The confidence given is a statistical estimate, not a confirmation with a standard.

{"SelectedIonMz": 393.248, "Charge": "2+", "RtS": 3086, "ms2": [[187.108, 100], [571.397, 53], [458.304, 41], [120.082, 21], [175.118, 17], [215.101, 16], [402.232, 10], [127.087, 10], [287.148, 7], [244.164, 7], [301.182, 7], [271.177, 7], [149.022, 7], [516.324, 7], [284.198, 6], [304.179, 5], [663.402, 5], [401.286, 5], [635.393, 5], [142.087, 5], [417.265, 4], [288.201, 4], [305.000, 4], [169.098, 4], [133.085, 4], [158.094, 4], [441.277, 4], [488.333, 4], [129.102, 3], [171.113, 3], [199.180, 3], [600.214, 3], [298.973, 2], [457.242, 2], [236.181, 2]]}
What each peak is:
* 175.118 = y1
* 288.201 = y2
* 401.286 = y3
* 458.304 = y4
* 571.397 = y5
* 215.101 = b2
* 158.094 = y1-NH3
* 271.177 = y2-NH3
* 441.277 = y4-NH3
* 187.108 = a2
* 171.113 = int LG
ID: DVLGLLR
Estimated confidence: very strong, 99%
Modified residues: none
Molecular formula: C35H64N10O10
Cleavages seen: 5 of 6
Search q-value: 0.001
Observed mass: 784.481 Da
Stretches of unproven order: D1-V2

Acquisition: The sample analysed here came from Mycobacterium tuberculosis. The sample: material: cells; medium: Middlebrook 7H9 with OADC; extract: whole-cell lysate, in-gel trypsin digest. The digest was prepared with trypsin. Recorded on Q Exactive.